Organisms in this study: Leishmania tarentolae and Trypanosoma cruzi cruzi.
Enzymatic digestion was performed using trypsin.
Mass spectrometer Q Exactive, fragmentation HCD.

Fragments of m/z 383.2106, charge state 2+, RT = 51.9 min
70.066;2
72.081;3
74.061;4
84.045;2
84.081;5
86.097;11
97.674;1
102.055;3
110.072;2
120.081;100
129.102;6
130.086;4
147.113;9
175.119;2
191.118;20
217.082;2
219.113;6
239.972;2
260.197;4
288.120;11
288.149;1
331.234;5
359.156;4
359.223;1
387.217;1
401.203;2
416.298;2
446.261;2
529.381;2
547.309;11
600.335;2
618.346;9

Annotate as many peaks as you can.
| m/z | ion |
|---|---|
| 74.06 | immonium T |
| 84.08 | immonium K-NH3 |
| 86.10 | immonium L/I |
| 120.08 | immonium F |
| 129.10 | y1-H2O |
| 130.09 | y1-NH3 |
| 147.11 | y1 |
| 191.12 | a2 |
| 217.08 | internal-TD |
| 219.11 | b2 |
| 260.20 | y2 |
| 288.12 | internal-ATD |
| 331.23 | y3 |
| 359.16 | internal-ATDA |
| 401.20 | internal-TDAL |
| 446.26 | y4 |
| 547.31 | y5 |
| 600.34 | y6-H2O |
| 618.35 | y6 |

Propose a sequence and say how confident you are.
FATDALK (0.99)